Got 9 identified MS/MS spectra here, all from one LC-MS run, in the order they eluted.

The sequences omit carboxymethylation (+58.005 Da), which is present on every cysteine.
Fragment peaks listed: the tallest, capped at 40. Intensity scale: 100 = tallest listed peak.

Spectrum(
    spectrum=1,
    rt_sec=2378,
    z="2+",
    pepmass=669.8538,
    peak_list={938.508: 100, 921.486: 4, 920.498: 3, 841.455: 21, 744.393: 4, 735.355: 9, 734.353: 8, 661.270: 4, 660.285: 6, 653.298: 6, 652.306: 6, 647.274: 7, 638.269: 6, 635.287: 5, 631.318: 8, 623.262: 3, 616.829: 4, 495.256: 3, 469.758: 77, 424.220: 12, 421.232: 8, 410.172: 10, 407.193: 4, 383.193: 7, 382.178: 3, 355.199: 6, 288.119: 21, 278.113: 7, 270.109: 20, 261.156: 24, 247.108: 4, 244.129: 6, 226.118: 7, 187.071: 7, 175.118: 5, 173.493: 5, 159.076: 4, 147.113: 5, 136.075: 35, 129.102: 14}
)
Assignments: 175.118 = y1; 631.318 = y6; 841.455 = y8; 421.232 = y8++; 938.508 = y9; 469.758 = y9++; 187.071 = b2; 288.119 = b3; 920.498 = y9-H2O; 921.486 = y9-NH3; 270.109 = b3-H2O; 383.193 = b4-H2O; 159.076 = a2
Peptide: GETLPPLGTNPSR
Certainty: 0.99

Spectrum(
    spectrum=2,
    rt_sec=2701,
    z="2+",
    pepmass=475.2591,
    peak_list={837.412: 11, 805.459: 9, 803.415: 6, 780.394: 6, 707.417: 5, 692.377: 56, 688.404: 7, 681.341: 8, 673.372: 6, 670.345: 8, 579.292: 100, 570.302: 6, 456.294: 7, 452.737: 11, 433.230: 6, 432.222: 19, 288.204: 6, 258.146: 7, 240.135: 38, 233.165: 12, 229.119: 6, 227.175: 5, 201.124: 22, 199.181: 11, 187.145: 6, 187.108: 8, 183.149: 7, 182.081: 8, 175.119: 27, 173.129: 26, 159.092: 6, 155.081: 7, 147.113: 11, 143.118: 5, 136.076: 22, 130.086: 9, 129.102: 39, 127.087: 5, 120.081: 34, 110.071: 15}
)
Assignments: 175.119 = y1; 432.222 = y3; 579.292 = y4; 692.377 = y5; 805.459 = y6; 258.146 = b3; 240.135 = b3-H2O; 173.129 = internal SL-CO; 199.181 = internal LL-CO; 201.124 = internal SL; 227.175 = internal LL; 120.081 = F immonium
Peptide: GSLLFQER
Certainty: 0.99

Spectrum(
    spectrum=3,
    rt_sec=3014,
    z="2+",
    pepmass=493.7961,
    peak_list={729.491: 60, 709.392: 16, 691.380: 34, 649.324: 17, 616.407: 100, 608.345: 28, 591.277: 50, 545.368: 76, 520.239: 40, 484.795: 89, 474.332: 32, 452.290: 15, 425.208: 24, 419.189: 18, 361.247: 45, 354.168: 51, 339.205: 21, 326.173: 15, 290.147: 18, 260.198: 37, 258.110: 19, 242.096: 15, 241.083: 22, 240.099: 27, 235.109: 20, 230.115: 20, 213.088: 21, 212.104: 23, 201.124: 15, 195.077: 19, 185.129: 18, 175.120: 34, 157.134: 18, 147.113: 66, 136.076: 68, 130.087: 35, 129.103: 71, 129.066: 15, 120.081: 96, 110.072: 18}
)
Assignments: 147.113 = y1; 260.198 = y2; 361.247 = y3; 474.332 = y4; 545.368 = y5; 616.407 = y6; 729.491 = y7; 258.110 = b2; 129.103 = y1-H2O; 130.087 = y1-NH3; 240.099 = b2-H2O; 241.083 = b2-NH3; 354.168 = b3-NH3; 425.208 = b4-NH3; 608.345 = b6-H2O; 709.392 = b7-H2O; 230.115 = a2; 484.795 = p-H2O++; 157.134 = internal LA-CO; 185.129 = internal LA
Peptide: QELAALTLK
Certainty: 0.99

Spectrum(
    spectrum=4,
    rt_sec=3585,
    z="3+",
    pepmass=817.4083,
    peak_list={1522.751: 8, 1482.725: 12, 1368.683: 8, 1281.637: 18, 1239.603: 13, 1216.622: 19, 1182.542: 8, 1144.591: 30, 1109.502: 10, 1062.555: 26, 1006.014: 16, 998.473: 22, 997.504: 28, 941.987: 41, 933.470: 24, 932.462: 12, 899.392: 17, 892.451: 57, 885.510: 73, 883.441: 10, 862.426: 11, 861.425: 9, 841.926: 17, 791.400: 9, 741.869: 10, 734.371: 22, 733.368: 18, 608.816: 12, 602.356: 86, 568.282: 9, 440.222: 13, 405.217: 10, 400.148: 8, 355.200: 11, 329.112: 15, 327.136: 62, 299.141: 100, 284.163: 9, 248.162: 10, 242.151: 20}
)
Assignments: 248.162 = y2; 602.356 = y6; 885.510 = y9; 1144.591 = y12; 1368.683 = y14; 1482.725 = y15; 741.869 = y15++; 791.400 = y16++; 841.926 = y17++; 892.451 = y18++; 941.987 = y19++; 1006.014 = y20++; 1062.555 = y21++; 327.136 = b2; 440.222 = b3; 568.282 = b4; 883.441 = y18-H2O++; 933.470 = y19-NH3++; 997.504 = y20-NH3++; 299.141 = a2; 242.151 = internal LQ; 284.163 = internal PSV; 355.200 = internal PSGL; 405.217 = internal YLQ
Peptide: YYLQVTTVNSHGSDPSVPSGLTK
Certainty: 0.99

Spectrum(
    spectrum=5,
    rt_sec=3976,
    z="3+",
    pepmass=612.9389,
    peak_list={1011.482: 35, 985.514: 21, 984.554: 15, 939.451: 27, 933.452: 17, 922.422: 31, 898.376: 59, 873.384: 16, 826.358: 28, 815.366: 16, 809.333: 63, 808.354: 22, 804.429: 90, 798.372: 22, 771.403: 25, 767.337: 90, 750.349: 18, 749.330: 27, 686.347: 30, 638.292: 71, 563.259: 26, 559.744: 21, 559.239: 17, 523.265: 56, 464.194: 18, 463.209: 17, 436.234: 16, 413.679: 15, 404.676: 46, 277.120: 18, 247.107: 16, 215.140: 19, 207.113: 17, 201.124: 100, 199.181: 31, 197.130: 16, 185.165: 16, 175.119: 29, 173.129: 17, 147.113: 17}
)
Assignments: 175.119 = y1; 436.234 = y3; 523.265 = y4; 638.292 = y5; 767.337 = y6; 898.376 = y7; 826.358 = b7; 413.679 = b7++; 939.451 = b8; 749.330 = y6-H2O; 463.209 = b4-H2O; 464.194 = b4-NH3; 563.259 = b5-NH3; 808.354 = b7-H2O; 809.333 = b7-NH3; 404.676 = b7-H2O++; 922.422 = b8-NH3
Peptide: QQSHVMDIMEDSFNR
Certainty: 0.99

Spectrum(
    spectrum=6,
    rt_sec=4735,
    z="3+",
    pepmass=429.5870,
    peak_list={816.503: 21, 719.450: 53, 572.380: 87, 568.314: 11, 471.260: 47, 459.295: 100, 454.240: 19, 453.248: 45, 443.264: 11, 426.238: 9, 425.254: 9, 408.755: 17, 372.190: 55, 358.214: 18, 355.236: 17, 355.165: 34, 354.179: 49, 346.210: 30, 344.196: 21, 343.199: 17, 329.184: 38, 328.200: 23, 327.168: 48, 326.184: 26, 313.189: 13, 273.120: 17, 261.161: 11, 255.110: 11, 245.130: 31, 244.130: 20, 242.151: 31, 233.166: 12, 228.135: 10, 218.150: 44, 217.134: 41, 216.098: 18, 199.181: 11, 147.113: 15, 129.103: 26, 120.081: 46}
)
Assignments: 147.113 = y1; 218.150 = y2; 346.210 = y3; 459.295 = y4; 572.380 = y5; 719.450 = y6; 816.503 = y7; 408.755 = y7++; 216.098 = b2; 273.120 = b3; 372.190 = b4; 471.260 = b5; 568.314 = b6; 129.103 = y1-H2O; 328.200 = y3-H2O; 329.184 = y3-NH3; 255.110 = b3-H2O; 354.179 = b4-H2O; 355.165 = b4-NH3; 453.248 = b5-H2O; 245.130 = a3; 344.196 = a4; 443.264 = a5; 233.166 = internal FI-CO; 242.151 = internal LQ; 244.130 = internal SGV; 261.161 = internal FI; 313.189 = internal LQA; 343.199 = internal SGVV; 355.236 = internal ILQ; 358.214 = internal PFI; 120.081 = F immonium
Peptide: QSGVVPFILQAK
Certainty: 0.99

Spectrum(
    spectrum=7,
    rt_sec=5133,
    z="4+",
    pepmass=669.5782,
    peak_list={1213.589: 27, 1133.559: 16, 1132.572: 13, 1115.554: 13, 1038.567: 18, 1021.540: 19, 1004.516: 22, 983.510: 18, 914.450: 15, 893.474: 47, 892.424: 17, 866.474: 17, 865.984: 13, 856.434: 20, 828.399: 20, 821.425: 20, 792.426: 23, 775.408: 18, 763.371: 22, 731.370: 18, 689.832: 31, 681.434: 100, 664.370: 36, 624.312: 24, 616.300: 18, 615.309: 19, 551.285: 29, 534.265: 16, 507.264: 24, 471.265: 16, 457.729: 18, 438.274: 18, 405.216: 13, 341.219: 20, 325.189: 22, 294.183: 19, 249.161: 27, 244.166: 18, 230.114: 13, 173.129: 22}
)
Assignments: 294.183 = y2; 551.285 = y4; 664.370 = y5; 792.426 = y6; 893.474 = y7; 1021.540 = y8; 471.265 = b4; 914.450 = b9; 457.729 = b9++; 507.264 = b10++; 624.312 = b12++; 689.832 = b13++; 763.371 = b14++; 405.216 = y3-H2O; 534.265 = y4-NH3; 775.408 = y6-NH3; 1004.516 = y8-NH3; 1132.572 = y9-H2O; 1133.559 = y9-NH3; 615.309 = b12-H2O++; 230.114 = internal QT
Peptide: KRADGANSNVFSMFEQTQIQEFK
Certainty: 0.99

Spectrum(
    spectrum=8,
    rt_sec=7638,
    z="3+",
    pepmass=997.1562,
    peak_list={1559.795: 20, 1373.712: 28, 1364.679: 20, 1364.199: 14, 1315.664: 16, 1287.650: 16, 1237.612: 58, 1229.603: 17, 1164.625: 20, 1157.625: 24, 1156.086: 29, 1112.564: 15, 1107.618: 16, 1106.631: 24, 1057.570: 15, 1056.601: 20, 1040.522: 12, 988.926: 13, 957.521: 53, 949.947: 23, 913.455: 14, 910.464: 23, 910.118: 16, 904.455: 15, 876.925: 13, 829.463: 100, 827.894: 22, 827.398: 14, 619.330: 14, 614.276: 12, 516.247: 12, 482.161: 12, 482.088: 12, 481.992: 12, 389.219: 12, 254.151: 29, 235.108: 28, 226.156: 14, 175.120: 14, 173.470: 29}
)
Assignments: 175.120 = y1; 619.330 = y5; 829.463 = y7; 957.521 = y8; 1056.601 = y9; 1157.625 = y10; 1373.712 = y12; 1559.795 = y13; 1112.564 = y19++; 1156.086 = y20++; 1237.612 = y21++; 1315.664 = y23++; 1364.199 = y24++; 516.247 = b5; 904.455 = y15-NH3++; 235.108 = a2; 254.151 = internal PGV
Peptide: DFPGVYSTINAHQWSETVQPIMEALR
Certainty: 0.99

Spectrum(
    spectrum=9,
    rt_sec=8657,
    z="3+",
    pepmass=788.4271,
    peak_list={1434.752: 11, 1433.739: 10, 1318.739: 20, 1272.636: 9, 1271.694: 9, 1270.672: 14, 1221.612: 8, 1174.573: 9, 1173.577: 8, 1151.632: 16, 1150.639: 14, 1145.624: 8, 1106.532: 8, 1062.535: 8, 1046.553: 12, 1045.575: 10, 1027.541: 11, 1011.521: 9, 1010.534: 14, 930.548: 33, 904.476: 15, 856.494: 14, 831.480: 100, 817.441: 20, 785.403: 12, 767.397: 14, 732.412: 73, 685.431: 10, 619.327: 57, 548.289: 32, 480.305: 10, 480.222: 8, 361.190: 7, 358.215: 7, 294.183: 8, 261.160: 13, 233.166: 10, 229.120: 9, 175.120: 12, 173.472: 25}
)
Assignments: 175.120 = y1; 548.289 = y4; 619.327 = y5; 732.412 = y6; 831.480 = y7; 930.548 = y8; 1150.639 = y10; 261.160 = b2; 358.215 = b3; 685.431 = b6; 1270.672 = b13; 1433.739 = b14; 233.166 = a2; 1151.632 = y10 M+1; 1434.752 = b14 M+1
Peptide: IFPLTLGSSEPAGYVVIACLVR
Certainty: 0.99

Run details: Sample: Sus scrofa. The study compares the proteomes of decellularized extracellular matrix (dECM) biomaterials from two porcine tissue sources. Native vocal fold tissue, vocal fold dECM, and a commercial small intestinal submucosa dECM were each analysed in six runs. Sample conditions: material: vocal fold; treatment: decellularized. The digestion used trypsin. What were the spectra measured on? Orbitrap Fusion.